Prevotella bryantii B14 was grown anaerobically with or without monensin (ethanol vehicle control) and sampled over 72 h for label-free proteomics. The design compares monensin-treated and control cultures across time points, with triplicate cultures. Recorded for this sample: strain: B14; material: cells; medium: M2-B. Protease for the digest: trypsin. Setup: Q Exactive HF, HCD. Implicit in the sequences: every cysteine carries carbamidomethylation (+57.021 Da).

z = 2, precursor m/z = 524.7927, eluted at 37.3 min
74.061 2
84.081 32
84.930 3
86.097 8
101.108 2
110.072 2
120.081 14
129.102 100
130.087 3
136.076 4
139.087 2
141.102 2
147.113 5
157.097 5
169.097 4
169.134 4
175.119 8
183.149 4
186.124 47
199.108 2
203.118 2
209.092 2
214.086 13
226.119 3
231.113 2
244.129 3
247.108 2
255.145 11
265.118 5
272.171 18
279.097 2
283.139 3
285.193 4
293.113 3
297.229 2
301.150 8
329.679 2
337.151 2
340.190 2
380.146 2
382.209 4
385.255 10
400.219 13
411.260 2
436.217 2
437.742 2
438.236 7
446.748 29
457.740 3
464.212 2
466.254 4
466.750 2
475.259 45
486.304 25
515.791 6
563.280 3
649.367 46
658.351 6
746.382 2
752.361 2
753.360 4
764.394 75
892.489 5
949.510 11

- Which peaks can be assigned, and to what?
  175.119,y1
272.171,y2
385.255,y3
486.304,y4
649.367,y5
764.394,y6
892.489,y7
446.748,y7²⁺
949.510,y8
475.259,y8²⁺
157.097,b2
285.193,b3
400.219,b4
563.280,b5
437.742,b8²⁺
255.145,y2-NH3
746.382,y6-H2O
438.236,y7-NH3²⁺
466.254,y8-H2O²⁺
466.750,y8-NH3²⁺
139.087,b2-H2O
382.209,b4-H2O
129.102,a2
515.791,parent-H2O²⁺
186.124,int. GK
244.129,int. KD
247.108,int. YT-H2O
265.118,int. YT
279.097,int. DY
301.150,int. GKD
380.146,int. DYT
464.212,int. GKDY
74.061,imm T
84.081,imm K-NH3
86.097,imm L/I
101.108,imm K
136.076,imm Y

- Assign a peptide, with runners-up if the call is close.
  VGKDYTLPR
Conf.: firm

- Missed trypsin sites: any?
  It contains 1, located after K3.

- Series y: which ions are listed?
  y1, y2, y3, y4, y5, y6, y7 and y8.

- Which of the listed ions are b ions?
  b2, b3, b4, b5 and b8.